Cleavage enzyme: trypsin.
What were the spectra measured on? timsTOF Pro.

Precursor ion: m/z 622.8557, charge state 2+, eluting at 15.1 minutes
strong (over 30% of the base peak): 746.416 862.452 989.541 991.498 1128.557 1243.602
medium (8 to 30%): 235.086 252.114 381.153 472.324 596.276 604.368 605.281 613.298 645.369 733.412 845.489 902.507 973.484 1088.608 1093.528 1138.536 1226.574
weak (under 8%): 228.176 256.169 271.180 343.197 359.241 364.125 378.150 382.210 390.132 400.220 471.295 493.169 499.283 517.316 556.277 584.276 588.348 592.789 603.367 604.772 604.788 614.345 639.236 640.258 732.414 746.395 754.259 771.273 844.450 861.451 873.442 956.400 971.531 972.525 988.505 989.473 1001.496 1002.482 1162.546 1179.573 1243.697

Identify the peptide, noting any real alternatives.
(cam)-VVSGVTGATQIR
Posterior probability: 85%
Other contenders: n/a

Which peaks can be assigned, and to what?
989.541: y10
746.416: y7
902.507: y9
645.369: y6
1088.608: y11
845.489: y8
256.169: b2
343.197: b3
400.220: b4
382.210: b4-H2O
588.348: y5
499.283: b5
971.531: y10-H2O
271.180: y2-NH3
614.345: precursor-NH3^2
471.295: a5

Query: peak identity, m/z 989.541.
The ion observed at m/z 989.541 is y10. It represents the last 10 residues (SGVTGATQIR), charge 1+.